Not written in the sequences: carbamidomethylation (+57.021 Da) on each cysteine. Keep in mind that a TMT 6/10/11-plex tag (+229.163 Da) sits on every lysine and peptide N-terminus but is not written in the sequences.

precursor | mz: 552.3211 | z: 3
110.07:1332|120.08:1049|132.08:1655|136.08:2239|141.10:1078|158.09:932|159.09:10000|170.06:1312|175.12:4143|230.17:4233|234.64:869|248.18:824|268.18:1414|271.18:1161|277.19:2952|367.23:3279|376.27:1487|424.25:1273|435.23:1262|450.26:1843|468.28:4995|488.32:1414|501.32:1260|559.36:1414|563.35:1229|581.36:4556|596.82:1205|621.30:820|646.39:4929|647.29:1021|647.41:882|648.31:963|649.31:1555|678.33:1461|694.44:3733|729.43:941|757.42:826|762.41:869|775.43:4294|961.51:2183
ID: HTILWESASLLR (high, 99%)
PTMs: only the fixed ones
Calculated mass: 1653.9405 Da
Bond coverage: 9 of 11
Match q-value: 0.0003
Protein match: Complement C3 (C3, A0ABI8ASK7)
Organism: Felis catus
Residues the ladder does not order: S9-L11
Labelled peaks:
mz,ion
175.12,y_1
488.32,y_4
559.36,y_5
646.39,y_6
775.43,y_7
961.51,y_8
367.23,b_1
468.28,b_2
234.64,b_2++
581.36,b_3
694.44,b_4
158.09,y_1-NH3
271.18,y_2-NH3
757.42,y_7-H2O
450.26,b_2-H2O
563.35,b_3-H2O
110.07,immonium H
159.09,immonium W
230.17,whole tag

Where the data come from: The specimen is from Felis catus. The sample: material: serum. The peptides come from proteins digested with trypsin. Run on Q Exactive.